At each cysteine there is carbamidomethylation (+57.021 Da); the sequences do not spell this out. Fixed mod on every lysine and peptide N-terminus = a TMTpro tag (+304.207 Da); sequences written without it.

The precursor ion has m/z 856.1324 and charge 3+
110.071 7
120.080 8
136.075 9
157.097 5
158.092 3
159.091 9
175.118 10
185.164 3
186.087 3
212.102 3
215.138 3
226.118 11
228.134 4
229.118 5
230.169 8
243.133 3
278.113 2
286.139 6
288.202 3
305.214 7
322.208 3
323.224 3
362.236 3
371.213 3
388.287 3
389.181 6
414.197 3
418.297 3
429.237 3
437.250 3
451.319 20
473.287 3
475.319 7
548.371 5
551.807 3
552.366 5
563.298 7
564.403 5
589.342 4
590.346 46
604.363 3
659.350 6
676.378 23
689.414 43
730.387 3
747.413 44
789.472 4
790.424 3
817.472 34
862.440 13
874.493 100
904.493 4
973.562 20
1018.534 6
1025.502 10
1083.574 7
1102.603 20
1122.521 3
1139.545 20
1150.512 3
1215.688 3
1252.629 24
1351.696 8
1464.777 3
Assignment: GIDVQGVELVINYDAPQYLR 99%
PTMs: only the fixed ones
Elemental formula: C110[13C]7H185N27[15N]2O35
Theoretical neutral mass: 2565.3763 Da
Precursor mass error: -0.4 ppm
Cleavages seen: 17 of 19
From protein: ATP-dependent RNA helicase DDX51 (Ddx51, Q6P9R1)
Residues: 541-560
Organism: Mus musculus
Annotated peaks:
136.075: immonium Y
157.097: internal GV
158.092: y1-NH3
175.118: y1
186.087: internal QG
215.138: internal EL-CO
226.118: internal PQ
228.134: internal VQ
229.118: internal ID
243.133: internal EL
278.113: internal NY
286.139: internal GVE
288.202: y2
305.214: tag ion
362.236: b1
389.181: internal PQY
414.197: internal QGVE
475.319: b2
590.346: b3
659.350: y5-NH3
676.378: y5
689.414: b4
730.387: y6-NH3
747.413: y6
789.472: a5
817.472: b5
862.440: y7
874.493: b6
973.562: b7
1025.502: y8
1102.603: b8
1122.521: y9-NH3
1139.545: y9
1215.688: b9
1252.629: y10
1351.696: y11
1464.777: y12

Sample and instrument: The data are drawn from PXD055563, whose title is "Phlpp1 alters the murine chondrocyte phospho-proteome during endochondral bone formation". Species of origin: Mus musculus. Sample details: material: chondrocytes; extract: total protein (unenriched); fraction: 03. Digestion was done with trypsin. What were the spectra measured on? Orbitrap Fusion Lumos.